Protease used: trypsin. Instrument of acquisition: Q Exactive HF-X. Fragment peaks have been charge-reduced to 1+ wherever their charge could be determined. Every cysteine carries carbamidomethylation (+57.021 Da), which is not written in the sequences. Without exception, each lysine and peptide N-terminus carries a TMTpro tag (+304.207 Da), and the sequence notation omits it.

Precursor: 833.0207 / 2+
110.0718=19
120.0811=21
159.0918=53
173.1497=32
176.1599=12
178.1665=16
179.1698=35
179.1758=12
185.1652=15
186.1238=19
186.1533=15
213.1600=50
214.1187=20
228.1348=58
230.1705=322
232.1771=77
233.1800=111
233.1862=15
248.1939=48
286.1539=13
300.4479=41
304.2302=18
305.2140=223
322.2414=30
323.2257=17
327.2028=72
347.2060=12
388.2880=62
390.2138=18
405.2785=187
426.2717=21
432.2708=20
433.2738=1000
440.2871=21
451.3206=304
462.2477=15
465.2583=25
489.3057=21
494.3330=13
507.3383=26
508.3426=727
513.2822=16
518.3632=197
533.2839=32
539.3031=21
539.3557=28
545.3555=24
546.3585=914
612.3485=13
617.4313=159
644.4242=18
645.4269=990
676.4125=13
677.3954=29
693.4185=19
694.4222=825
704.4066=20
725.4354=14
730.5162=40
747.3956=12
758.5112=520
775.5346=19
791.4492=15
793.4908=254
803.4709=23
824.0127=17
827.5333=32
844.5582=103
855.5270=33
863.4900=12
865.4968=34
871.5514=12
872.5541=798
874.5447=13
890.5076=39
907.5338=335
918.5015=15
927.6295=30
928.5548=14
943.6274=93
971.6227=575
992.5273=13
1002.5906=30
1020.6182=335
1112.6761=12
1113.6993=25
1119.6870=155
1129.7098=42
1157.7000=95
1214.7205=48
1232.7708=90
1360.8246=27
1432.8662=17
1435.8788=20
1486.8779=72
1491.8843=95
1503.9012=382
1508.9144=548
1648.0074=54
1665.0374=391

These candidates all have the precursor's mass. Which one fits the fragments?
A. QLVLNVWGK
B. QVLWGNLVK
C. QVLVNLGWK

A, QLVLNVWGK.

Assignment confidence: 99%
Peak identities: [(159.0918, "immonium W"), (185.1652, "int LV-28"), (186.1238, "int NV-28"), (213.1600, "int LV"), (214.1187, "int NV"), (228.1348, "int LN"), (286.1539, "int VW"), (305.2140, "whole tag"), (327.2028, "int VLN"), (405.2785, "a1"), (426.2717, "int VLNV"), (433.2738, "b1"), (440.2871, "int LVLN"), (451.3206, "y1"), (508.3426, "y2"), (513.2822, "int LNVW"), (518.3632, "a2"), (546.3585, "b2"), (617.4313, "a3"), (645.4269, "b3"), (676.4125, "y3-18"), (677.3954, "y3-17"), (694.4222, "y3"), (730.5162, "a4"), (758.5112, "b4"), (793.4908, "y4"), (824.0127, "parent-18^2"), (844.5582, "a5"), (855.5270, "b5-17"), (872.5541, "b5"), (890.5076, "y5-17"), (907.5338, "y5"), (943.6274, "a6"), (971.6227, "b6"), (1020.6182, "y6"), (1119.6870, "y7"), (1129.7098, "a7"), (1157.7000, "b7"), (1214.7205, "b8"), (1232.7708, "y8"), (1665.0374, "parent")]